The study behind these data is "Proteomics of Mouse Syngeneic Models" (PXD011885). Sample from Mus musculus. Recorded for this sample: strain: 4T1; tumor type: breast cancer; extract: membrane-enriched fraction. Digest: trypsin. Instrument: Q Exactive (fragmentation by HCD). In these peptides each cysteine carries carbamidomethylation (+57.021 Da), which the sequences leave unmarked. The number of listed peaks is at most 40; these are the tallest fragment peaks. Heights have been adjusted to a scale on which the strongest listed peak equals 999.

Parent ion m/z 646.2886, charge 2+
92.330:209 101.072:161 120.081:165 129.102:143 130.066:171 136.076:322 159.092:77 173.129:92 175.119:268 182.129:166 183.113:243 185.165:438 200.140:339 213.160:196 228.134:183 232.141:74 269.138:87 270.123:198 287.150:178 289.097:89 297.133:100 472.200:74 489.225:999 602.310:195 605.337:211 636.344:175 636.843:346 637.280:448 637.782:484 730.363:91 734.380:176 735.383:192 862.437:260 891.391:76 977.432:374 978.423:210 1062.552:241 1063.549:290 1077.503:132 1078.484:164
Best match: QWSCQLPCGR 99%
Modifications: only the fixed ones
Chemical formula: C53H82N18O16S2
Monoisotopic mass: 1290.5598 Da
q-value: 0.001
Protein match: Nuclear transcription factor, X-box binding-like 1 (Nfxl1, E9Q8I7)
Protein positions: 312-321
Taxon: Mus musculus
Precursor neutral mass: 1290.563 Da
Residues the ladder does not order: Q1-W2, S3-C4, P7-C8
Annotated peaks:
92.330 209 unknown
101.072 161 a1
120.081 165 unknown
129.102 143 unknown
130.066 171 unknown
136.076 322 unknown
159.092 77 imm. W
173.129 92 unknown
175.119 268 y1
182.129 166 unknown
183.113 243 unknown
185.165 438 unknown
200.140 339 unknown
213.160 196 unknown
228.134 183 unknown
232.141 74 y2
269.138 87 unknown
270.123 198 unknown
287.150 178 a2
289.097 89 unknown
297.133 100 b2-18
472.200 74 y4-17
489.225 999 y4
602.310 195 y5
605.337 211 unknown
636.344 175 unknown
636.843 346 unknown
637.280 448 parent-18(2+)
637.782 484 parent-18(2+) iso1
730.363 91 y6
734.380 176 unknown
735.383 192 unknown
862.437 260 unknown
891.391 76 unknown
977.432 374 y8
978.423 210 unknown
1062.552 241 unknown
1063.549 290 unknown
1077.503 132 unknown
1078.484 164 unknown